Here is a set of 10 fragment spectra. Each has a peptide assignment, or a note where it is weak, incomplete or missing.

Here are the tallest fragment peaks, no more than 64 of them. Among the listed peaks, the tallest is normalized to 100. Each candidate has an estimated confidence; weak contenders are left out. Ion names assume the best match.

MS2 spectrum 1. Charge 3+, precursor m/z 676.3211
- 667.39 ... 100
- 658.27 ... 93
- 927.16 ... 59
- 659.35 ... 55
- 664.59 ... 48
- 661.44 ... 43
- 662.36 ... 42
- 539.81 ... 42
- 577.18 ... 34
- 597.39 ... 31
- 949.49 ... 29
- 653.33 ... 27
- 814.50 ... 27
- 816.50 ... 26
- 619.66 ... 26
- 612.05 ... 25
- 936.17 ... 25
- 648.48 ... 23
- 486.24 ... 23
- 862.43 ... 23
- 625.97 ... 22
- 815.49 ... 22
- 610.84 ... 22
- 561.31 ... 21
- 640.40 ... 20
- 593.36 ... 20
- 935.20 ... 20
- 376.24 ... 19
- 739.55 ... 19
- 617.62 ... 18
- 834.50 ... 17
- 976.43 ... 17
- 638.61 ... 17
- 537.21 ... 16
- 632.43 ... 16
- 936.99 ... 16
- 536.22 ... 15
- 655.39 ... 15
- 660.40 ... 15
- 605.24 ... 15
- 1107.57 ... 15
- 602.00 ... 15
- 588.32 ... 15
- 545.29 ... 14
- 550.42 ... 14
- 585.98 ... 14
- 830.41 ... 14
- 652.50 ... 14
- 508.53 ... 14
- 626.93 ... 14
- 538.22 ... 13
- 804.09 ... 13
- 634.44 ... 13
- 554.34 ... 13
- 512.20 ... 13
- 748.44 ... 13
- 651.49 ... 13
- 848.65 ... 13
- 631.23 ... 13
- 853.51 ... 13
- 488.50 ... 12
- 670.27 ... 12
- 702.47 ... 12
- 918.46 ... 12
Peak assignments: 550.42 = y4 | 539.81 = y8++ | 597.39 = y9++ +D | 661.44 = y10++ +E | 577.18 = b3 +[TMT6plex]-TFV | 834.50 = b5 +QE | 949.49 = b6 +D | 739.55 = b10++ | 862.43 = b12++ +FV | 927.16 = b13++ +E | 816.50 = y6 or b5-H2O
Putative peptide: [TMT6plex]-TFVQEDVYDEFVER + a sodium ion in place of a proton (+21.982 Da) (site open)
Match confidence: 0.90
Also possible: none

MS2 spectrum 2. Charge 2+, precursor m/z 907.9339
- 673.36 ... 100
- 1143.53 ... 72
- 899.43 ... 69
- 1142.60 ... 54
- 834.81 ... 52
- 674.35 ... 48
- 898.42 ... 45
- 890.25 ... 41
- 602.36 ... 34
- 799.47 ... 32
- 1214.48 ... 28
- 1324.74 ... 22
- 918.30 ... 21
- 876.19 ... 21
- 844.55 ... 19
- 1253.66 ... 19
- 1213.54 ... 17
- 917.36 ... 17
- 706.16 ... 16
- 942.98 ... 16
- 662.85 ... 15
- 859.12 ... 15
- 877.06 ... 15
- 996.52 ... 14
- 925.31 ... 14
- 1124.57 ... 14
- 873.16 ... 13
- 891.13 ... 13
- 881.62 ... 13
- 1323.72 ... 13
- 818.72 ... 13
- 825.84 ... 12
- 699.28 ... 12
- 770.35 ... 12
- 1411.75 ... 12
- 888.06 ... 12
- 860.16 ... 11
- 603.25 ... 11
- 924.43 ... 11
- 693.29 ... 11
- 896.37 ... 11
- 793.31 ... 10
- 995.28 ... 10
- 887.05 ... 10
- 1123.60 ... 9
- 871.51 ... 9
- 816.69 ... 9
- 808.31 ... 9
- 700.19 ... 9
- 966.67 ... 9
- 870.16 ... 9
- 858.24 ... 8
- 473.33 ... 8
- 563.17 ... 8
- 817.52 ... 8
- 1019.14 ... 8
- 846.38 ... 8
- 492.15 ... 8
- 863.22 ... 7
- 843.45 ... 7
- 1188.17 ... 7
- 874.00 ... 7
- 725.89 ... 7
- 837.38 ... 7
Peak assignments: 492.15 = y5 | 563.17 = y6 +A | 917.36 = y9 +PQE | 1142.60 = y11 +PQ | 1213.54 = y12 +A | 602.36 = b4 | 673.36 = b5 +A | 770.35 = b6 +P | 898.42 = b7 +Q | 1123.60 = b9 +PQ | 1323.72 = b11 +EA | 603.25 = b4 M+1 | 674.35 = b5 M+1
Putative peptide: [TMT6plex]-ATEAAPQPQEASGEAE
Match confidence: 0.99
Also possible: none

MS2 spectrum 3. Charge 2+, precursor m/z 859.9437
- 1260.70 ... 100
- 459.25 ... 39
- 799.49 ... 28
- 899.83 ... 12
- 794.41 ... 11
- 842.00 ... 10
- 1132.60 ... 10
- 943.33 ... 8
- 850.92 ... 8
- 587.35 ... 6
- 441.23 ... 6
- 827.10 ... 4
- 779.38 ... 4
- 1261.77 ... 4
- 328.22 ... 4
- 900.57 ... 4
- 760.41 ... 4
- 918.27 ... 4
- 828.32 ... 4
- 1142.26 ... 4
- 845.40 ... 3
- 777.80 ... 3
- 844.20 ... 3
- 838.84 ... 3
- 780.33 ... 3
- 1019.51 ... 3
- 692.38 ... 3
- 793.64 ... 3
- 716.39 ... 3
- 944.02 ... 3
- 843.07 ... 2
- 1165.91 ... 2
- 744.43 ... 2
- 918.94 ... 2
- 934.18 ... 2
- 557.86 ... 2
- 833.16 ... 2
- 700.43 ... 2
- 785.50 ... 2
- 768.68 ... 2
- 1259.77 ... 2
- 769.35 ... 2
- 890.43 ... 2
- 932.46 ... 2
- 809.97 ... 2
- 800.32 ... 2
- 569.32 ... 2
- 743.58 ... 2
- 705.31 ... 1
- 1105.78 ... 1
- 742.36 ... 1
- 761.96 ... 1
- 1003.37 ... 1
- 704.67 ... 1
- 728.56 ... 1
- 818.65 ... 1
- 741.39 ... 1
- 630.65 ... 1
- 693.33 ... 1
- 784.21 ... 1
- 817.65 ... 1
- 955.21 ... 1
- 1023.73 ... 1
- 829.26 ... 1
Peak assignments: 459.25 = y4 | 587.35 = y5 +Q | 716.39 = b4 | 845.40 = b5 +E | 932.46 = b6 +S | 1019.51 = b7 +S | 1132.60 = b8 +L | 1260.70 = b9 +Q | 441.23 = y4-H2O | 850.92 = precursor-H2O++ | 1261.77 = b9 M+1
Putative peptide: [TMT6plex]-MQQVESSLQPETL
Match confidence: 0.99
Also possible: none

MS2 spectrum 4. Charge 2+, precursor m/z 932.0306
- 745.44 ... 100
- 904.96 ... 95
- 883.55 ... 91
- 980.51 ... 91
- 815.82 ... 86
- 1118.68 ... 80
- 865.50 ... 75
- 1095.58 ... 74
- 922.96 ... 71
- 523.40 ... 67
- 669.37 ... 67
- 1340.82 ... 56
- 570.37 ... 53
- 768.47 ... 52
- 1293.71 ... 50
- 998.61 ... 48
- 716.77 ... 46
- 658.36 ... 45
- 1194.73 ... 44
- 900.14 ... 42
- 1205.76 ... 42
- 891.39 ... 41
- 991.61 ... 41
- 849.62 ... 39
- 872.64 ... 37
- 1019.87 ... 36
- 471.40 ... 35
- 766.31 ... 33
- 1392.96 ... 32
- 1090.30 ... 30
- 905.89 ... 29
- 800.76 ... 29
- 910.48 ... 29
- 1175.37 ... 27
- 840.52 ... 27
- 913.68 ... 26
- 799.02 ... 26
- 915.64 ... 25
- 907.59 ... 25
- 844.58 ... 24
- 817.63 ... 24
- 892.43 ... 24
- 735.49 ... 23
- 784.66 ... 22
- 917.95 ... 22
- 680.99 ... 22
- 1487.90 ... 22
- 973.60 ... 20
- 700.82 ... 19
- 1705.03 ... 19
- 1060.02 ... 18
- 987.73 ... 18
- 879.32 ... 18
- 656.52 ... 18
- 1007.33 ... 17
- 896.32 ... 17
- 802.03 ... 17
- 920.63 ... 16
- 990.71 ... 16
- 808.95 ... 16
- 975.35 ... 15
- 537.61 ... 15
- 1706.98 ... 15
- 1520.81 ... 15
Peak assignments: 523.40 = y2 +FK[TMT6plex] | 865.50 = y6 | 980.51 = y7 +D | 1095.58 = y8 +N[Deamidated] | 1194.73 = y9 +V | 1293.71 = y10 +V | 1392.96 = y11 +V | 471.40 = b3 +[TMT6plex]-GAL | 570.37 = b4 +V | 669.37 = b5 +V | 768.47 = b6 +V | 883.55 = b7 +N[Deamidated] | 998.61 = b8 +D | 1340.82 = b12 | 1487.90 = b13 +F | 735.49 = y5-NH3 | 922.96 = precursor-H2O++
Putative peptide: [TMT6plex]-GALVVVN[Deamidated]DLGGDFK[TMT6plex]
Match confidence: 0.99
Also possible: none

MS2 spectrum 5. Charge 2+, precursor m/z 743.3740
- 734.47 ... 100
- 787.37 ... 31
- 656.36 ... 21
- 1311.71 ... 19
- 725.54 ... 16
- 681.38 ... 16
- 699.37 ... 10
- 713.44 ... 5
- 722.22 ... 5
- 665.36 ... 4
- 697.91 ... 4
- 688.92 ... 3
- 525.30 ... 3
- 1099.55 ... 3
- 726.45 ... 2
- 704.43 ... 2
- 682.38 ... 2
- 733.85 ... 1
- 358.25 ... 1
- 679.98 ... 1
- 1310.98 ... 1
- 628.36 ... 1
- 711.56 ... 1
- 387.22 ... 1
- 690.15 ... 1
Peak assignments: 387.22 = y3 +PDR | 699.37 = y6 +VGR | 358.25 = b1 +[TMT6plex]-Q | 787.37 = b5 | 1099.55 = b8 +VGR | 1311.71 = b10 +PD | 656.36 = b10++ | 525.30 = y4-H2O | 681.38 = y6-H2O | 734.47 = precursor-H2O++
Putative peptide: [TMT6plex]-QC[Carbamidomethyl]GPDVGRPDR
Match confidence: 0.80
Also possible: none

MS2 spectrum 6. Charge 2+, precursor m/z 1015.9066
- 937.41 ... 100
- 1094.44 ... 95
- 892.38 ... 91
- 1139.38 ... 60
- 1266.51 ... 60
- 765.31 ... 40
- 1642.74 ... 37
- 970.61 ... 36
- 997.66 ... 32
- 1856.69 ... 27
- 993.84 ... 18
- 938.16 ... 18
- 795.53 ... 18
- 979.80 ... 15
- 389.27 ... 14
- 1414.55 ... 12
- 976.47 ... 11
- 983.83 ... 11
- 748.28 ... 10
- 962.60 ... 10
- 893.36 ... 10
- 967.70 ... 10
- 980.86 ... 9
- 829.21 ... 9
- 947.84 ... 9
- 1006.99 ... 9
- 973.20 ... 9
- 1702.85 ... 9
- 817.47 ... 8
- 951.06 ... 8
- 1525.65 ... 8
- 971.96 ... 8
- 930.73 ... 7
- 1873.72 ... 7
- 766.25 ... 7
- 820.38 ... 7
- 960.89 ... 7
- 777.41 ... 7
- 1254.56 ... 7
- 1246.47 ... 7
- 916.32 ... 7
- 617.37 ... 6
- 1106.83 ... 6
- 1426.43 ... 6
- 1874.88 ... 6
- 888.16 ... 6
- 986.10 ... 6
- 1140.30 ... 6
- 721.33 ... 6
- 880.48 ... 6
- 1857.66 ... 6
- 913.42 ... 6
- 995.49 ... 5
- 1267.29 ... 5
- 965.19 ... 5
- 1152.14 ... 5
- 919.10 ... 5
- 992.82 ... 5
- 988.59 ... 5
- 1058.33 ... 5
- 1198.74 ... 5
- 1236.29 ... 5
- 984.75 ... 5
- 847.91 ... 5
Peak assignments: 389.27 = y3 +VDR | 765.31 = y6 +C[Carbamidomethyl]TD | 880.48 = y7 +D | 937.41 = y8 +G | 1139.38 = y10 +SN[Deamidated] | 1254.56 = y11 +D | 1414.55 = y12 +C[Carbamidomethyl] | 617.37 = b3 +[TMT6plex]-VC[Carbamidomethyl]Q | 777.41 = b4 +C[Carbamidomethyl] | 892.38 = b5 +D | 1094.44 = b7 +SN[Deamidated] | 1266.51 = b9 +GD | 1426.43 = b10 +C[Carbamidomethyl] | 1642.74 = b12 +TD | 1856.69 = b14 +VD | 748.28 = y6-NH3 | 1006.99 = precursor-H2O++ | 766.25 = y6 M+1 | 893.36 = b5 M+1 | 1140.30 = y10 M+1 | 1857.66 = b14 M+1
Putative peptide: [TMT6plex]-VC[Carbamidomethyl]QC[Carbamidomethyl]DSN[Deamidated]GDC[Carbamidomethyl]TDVDR
Match confidence: 0.99
Also possible: none

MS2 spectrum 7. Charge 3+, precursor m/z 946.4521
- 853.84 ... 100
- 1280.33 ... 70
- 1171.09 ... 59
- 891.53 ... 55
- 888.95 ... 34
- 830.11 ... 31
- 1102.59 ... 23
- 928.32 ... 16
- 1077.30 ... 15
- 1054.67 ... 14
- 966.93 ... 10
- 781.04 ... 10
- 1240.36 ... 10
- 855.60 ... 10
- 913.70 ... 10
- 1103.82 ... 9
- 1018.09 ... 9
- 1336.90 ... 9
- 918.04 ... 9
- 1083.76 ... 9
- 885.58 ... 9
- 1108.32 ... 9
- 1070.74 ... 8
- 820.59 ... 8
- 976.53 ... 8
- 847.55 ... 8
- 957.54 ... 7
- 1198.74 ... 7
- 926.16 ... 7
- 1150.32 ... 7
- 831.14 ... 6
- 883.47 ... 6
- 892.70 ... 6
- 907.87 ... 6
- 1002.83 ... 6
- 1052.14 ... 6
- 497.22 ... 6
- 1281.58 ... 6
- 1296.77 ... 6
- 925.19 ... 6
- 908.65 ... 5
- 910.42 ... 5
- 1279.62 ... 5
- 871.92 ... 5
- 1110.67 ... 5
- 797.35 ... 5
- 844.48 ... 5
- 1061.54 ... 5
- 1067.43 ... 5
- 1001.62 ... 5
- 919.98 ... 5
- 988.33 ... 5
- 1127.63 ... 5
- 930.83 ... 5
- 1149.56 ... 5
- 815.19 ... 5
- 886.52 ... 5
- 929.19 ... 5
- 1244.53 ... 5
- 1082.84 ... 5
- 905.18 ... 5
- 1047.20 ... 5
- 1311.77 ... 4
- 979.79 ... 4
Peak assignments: 497.22 = y4 | 1061.54 = y9 | 885.58 = b6 | 853.84 = b13++ | 888.95 = b14++ +A | 1102.59 = b18++ | 1171.09 = b19++ +H | 1244.53 = b20++ +F | 1280.33 = b21++ +A | 1336.90 = b22++ +L | 886.52 = b6 M+1
Putative peptide: [TMT6plex]-SPNIIMSDADMDWAVEQAHFALF
Match confidence: 0.65
Also possible: none

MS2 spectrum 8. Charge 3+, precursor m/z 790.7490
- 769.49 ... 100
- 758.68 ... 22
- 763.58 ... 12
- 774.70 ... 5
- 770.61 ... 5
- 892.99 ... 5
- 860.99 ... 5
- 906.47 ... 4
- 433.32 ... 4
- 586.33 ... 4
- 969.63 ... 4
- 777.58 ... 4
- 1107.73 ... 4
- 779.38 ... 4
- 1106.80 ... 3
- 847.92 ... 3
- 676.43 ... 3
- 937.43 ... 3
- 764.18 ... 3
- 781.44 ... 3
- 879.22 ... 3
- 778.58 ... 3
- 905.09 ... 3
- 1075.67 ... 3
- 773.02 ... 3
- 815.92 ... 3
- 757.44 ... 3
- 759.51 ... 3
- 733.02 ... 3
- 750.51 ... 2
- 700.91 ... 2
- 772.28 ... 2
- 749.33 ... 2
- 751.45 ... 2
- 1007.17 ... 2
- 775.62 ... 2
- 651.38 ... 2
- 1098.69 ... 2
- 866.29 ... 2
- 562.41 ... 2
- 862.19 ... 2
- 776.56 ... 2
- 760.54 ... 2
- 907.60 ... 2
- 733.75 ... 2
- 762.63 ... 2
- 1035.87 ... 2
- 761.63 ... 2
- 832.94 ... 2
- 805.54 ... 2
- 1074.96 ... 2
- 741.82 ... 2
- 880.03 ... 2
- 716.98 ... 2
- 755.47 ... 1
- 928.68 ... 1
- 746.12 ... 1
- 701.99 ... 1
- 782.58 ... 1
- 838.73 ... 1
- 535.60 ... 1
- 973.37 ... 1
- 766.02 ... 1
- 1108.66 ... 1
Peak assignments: 433.32 = y2 +GK[TMT6plex] | 676.43 = y4 +NE | 906.47 = y6 +TE | 750.51 = y11++ | 892.99 = y13++ +RE | 1007.17 = y15++ +LD | 586.33 = b3 +[TMT6plex]-QLD | 651.38 = b9++ | 733.02 = b10++ +Y | 847.92 = b12++ +TE | 905.09 = b13++ +N | 969.63 = b14++ +E | 907.60 = y6 M+1
Putative peptide: [TMT6plex]-QLDREM[Oxidation]LGLYTENEGK[TMT6plex]
Match confidence: 0.90
Also possible: none

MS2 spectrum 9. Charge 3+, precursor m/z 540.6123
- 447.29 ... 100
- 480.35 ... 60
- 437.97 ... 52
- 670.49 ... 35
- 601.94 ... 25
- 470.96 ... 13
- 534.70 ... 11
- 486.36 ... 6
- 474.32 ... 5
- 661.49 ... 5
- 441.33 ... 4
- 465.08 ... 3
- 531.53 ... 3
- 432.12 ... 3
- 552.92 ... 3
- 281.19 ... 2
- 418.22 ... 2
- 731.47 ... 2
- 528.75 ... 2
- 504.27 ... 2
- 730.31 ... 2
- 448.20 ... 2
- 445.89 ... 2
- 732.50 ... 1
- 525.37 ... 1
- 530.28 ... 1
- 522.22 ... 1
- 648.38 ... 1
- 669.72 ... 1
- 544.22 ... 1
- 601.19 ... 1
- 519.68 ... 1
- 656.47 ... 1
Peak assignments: 281.19 = y2 +VY | 418.22 = y3 +H | 447.29 = b2 +[TMT6plex]-GC[Carbamidomethyl] | 601.94 = b7++ | 670.49 = b8++ +H | 480.35 = b9+++ +V | 661.49 = b8-H2O++ | 534.70 = precursor-H2O+++ | 448.20 = b2 M+1
Putative peptide: [TMT6plex]-GC[Carbamidomethyl]GPEK[TMT6plex]DHVY
Match confidence: 0.99
Also possible: none

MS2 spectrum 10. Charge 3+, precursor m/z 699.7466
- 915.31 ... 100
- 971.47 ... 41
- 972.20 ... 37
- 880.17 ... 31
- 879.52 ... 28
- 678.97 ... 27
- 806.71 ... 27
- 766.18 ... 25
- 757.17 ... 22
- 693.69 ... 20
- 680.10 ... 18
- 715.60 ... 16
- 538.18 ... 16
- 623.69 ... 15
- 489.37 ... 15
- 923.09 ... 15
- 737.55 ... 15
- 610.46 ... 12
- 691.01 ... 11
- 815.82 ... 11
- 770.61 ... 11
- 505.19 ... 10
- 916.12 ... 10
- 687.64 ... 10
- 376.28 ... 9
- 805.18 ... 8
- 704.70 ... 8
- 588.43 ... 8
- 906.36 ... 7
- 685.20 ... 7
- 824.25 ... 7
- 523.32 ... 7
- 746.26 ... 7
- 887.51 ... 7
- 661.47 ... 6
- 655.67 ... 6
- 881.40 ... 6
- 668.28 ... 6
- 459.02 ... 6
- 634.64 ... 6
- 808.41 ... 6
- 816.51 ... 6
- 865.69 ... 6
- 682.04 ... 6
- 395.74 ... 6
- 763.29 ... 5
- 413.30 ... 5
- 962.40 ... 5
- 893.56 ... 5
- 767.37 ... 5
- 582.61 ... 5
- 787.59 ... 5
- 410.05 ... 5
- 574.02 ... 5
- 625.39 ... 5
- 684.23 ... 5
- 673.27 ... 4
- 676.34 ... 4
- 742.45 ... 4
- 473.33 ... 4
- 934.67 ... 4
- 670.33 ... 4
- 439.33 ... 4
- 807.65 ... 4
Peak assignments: 668.28 = y6 | 787.59 = b3 +[TMT6plex]-LSK[TMT6plex] | 623.69 = b7++ | 715.60 = b9++ +LA | 766.18 = b10++ +T | 815.82 = b11++ +V | 879.52 = b12++ +Q | 915.31 = b13++ +A | 971.47 = b14++ +L | 770.61 = b3-NH3 | 757.17 = b10-H2O++ | 806.71 = b11-H2O++
Putative peptide: [TMT6plex]-LSK[TMT6plex]EETVLATVQALH
Match confidence: 0.99
Also possible: none

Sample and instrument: The sample was taken from Rattus norvegicus. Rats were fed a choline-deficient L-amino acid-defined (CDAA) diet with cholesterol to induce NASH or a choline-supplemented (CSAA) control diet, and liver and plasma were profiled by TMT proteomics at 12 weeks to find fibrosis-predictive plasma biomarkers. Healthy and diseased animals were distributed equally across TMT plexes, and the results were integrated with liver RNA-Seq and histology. Recorded for this sample: strain: Han Wistar (RjHan:WI); time: 12 weeks on diet; diet: CDAA and CSAA animals mixed in one TMT plex. The protease used was trypsin. Measured on Orbitrap Fusion Lumos (CID). Fragments were measured at unit resolution, so match them within 0.5 m/z.